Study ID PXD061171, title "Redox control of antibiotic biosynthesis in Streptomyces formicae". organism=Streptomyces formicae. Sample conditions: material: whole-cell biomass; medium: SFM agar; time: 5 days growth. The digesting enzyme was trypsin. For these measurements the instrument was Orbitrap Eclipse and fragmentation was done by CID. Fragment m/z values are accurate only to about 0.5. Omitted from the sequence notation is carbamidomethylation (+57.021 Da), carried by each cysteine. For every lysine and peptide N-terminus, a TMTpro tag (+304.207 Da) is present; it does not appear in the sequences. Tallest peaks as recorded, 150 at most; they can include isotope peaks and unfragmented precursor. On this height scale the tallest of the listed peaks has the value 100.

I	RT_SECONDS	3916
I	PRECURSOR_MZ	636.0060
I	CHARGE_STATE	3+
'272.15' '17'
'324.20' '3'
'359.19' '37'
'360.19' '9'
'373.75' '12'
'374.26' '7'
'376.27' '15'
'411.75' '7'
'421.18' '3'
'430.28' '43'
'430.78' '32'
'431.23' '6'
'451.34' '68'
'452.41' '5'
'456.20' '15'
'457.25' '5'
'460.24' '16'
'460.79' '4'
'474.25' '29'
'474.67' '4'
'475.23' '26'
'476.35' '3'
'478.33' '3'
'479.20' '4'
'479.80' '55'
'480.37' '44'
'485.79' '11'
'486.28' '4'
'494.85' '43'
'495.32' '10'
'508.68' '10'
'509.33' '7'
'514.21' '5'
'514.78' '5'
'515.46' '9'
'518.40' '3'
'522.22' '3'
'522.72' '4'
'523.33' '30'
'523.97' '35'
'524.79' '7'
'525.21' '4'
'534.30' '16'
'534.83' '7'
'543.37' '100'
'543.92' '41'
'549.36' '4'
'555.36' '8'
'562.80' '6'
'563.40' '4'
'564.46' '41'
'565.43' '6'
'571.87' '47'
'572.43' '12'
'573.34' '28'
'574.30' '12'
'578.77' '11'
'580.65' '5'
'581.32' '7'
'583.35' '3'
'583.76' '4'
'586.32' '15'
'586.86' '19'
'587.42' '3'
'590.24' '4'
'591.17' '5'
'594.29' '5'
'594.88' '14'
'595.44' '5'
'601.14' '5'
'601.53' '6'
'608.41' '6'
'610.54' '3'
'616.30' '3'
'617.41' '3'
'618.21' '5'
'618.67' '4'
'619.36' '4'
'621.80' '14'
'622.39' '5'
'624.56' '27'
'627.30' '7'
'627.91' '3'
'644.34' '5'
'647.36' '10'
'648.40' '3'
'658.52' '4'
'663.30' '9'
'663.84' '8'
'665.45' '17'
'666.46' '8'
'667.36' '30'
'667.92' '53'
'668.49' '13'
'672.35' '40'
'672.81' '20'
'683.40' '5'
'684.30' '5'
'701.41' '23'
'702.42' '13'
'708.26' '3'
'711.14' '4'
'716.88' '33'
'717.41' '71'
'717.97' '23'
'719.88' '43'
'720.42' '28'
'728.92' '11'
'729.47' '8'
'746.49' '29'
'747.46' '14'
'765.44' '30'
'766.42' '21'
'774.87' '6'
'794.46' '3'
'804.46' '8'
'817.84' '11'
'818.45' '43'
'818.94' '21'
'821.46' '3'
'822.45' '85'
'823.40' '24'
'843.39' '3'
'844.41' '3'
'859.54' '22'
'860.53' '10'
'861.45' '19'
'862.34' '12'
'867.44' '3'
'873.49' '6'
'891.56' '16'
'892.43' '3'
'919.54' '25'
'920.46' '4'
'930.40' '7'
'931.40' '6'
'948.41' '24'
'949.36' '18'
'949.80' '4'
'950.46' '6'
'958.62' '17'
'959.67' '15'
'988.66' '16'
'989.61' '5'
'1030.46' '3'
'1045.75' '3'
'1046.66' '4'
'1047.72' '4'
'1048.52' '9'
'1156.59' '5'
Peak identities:
359.19 y3
716.88 b12^2+
667.36 b11^2+
523.33 b8^2+
474.25 y4
746.49 b5
573.34 y5
948.41 y9
701.41 y7
859.54 b6
861.45 y8
958.62 b7
272.15 y2
456.20 y4-H2O
376.27 b1
747.46 b5 isotope
702.42 y7 isotope
862.34 y8 isotope
574.30 y5 isotope
860.53 b6 isotope
647.36 b4
360.19 y3 isotope
644.34 y6
518.40 b3
1045.75 b8
648.40 b4 isotope
Matches:
- AAAEVIVSCGAVDSPR: 99%
PTMs: only the fixed ones | Elemental formula: C74[13C]7H137N21[15N]2O27S | Calculated mass: 1904.9951 Da | Precursor error: +0.6 ppm | Matched intensity: 21% | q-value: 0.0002 | From protein: Choline dehydrogenase (KY5_7983c, A0A291QMQ5) | Taxon: Streptomyces formicae